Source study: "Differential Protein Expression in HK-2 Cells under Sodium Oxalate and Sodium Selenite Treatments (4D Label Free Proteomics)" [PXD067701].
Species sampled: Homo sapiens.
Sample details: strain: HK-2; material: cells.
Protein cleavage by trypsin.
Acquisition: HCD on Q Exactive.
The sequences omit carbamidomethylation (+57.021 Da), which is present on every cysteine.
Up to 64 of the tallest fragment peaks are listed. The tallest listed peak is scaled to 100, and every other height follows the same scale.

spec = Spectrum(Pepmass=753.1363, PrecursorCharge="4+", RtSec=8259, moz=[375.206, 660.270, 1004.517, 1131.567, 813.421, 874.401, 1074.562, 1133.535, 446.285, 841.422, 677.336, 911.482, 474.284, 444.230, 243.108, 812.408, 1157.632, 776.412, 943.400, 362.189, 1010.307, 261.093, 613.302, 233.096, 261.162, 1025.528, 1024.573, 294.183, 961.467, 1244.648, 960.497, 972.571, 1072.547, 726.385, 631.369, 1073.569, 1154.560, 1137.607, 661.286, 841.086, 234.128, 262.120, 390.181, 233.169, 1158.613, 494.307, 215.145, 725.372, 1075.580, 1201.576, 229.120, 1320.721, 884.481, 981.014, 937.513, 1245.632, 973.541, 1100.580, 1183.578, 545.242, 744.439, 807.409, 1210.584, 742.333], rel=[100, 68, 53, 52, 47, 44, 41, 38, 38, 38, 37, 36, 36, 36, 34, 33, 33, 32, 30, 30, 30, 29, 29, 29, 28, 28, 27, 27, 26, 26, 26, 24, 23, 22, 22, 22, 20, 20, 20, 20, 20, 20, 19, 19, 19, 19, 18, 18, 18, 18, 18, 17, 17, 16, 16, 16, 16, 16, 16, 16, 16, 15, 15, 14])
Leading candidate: AGNFVTLEEGKGDLEEYGQDLLHTVFK - 0.90
Theoretical neutral mass: 3008.4767 Da; Explained intensity: 19%; Cleavages seen: 10 of 26; Precursor neutral mass: 3008.516 Da; Termini: one end was not made by the enzyme; Residues whose order the peaks leave open: A1-N3, L7-E9, G10-E15, G18-L21, L22-V25, F26-K27
Peak labels: 1133.535: b21++; 841.422: y22+++ isotope; 243.108: b3+; 1157.632: y10+; 294.183: y2+; 961.467: b9+; 841.086: y22+++; 390.181: b4+; 725.372: y12++; 1201.576: y21-H2O++; 1320.721: y11+; 744.439: y6+; 807.409: y21+++; 1210.584: y21++